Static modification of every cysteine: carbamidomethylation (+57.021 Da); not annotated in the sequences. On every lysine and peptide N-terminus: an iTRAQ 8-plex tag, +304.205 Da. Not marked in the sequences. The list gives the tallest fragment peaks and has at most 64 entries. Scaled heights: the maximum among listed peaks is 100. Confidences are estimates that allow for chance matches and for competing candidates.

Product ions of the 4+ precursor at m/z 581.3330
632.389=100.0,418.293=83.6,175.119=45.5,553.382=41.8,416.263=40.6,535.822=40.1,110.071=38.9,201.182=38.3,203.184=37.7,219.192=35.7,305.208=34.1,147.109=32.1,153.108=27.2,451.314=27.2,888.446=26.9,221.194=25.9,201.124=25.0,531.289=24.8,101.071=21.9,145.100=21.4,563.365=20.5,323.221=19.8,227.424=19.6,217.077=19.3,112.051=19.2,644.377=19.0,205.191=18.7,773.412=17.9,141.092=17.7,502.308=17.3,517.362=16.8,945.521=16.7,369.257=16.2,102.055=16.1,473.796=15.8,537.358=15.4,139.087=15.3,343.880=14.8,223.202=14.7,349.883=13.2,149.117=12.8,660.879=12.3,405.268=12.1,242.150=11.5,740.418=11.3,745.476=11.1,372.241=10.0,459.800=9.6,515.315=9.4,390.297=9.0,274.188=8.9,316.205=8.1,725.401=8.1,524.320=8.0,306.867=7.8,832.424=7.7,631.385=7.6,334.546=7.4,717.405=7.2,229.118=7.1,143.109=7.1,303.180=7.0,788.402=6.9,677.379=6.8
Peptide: LVDIQEKDELDLQR - very strong, 99%
Modified residues: only the fixed ones; Formula: C87[13C]14H172N26[15N]2O33; Error: -1.0 ppm; Cleavages seen: 13 of 13; Source protein: Ras GTPase-activating protein 4B (LOC102184306, A0A452G8W3); Position in protein: 545-558; Organism: Capra hircus; Residues the ladder does not order: none
Explained peaks: {"632.389": "b3+", "418.293": "b1+", "175.119": "y1+", "416.263": "y3+", "888.446": "y7+", "531.289": "y4+", "101.071": "imm Q", "644.377": "y5+", "773.412": "y6+", "517.362": "b2+", "945.521": "b11-NH3++", "102.055": "imm E", "660.879": "y8++", "745.476": "b4+", "390.297": "a1+", "725.401": "y9++", "303.180": "y2+", "677.379": "internal-EKD"}

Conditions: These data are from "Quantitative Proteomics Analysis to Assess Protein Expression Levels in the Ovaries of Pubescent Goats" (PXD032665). The analysed material came from Capra hircus. Sample details: strain: Anhui white goat; material: ovary; itraq mix: prepubertal and pubertal ovaries. Digest: trypsin. MS/MS acquired on Q Exactive HF.